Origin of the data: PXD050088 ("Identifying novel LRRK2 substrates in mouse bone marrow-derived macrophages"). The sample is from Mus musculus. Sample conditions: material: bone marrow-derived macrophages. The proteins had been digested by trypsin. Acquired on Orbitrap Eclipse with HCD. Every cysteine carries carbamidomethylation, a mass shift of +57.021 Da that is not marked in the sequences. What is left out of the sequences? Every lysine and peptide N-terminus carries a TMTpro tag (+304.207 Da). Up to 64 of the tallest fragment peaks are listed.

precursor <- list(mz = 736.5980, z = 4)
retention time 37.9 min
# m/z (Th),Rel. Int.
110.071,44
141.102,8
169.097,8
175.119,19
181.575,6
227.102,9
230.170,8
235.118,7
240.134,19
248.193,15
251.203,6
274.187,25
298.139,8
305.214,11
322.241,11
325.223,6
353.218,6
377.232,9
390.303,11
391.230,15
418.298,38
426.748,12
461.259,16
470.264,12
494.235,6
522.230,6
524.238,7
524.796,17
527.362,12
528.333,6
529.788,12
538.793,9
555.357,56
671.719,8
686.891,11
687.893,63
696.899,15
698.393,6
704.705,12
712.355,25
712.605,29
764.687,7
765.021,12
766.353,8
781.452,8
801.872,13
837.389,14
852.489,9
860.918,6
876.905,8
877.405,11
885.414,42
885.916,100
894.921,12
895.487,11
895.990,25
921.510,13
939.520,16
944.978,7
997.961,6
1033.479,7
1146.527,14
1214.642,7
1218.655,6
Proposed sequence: IHPEASHPAAIQQDS[Phospho]CEEREVR (0.90)
Chemical formula: C113[13C]7H193N36[15N]2O44PS
Calculated monoisotopic mass: 2942.3667 Da
Explained intensity: 42%
Backbone bonds with an ion: 8 of 21
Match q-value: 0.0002
Taxon: Mus musculus
Observed mass: 2942.363 Da
Residues whose order the peaks leave open: P3-E4, P8-E20
Fragment matches: 555.357 is b_2 | 110.071 is immonium H | 885.414 is y_15-H3PO4²⁺ | 418.298 is b_1 | 274.187 is y_2 | 175.119 is y_1 | 240.134 is int(PAA) | 939.520 is b_6 | 461.259 is b_6-H2O²⁺ | 391.230 is b_4²⁺ | 921.510 is b_6-H2O | 527.362 is a_2 | 529.788 is b_7-H2O²⁺ | 426.748 is b_5²⁺ | 470.264 is b_6²⁺ | 390.303 is a_1 | 305.214 is whole tag | 538.793 is b_7²⁺ | 852.489 is b_5 | 781.452 is b_4 | 298.139 is int(PEA) | 522.230 is int(PEASH) | 353.218 is int(PAAI)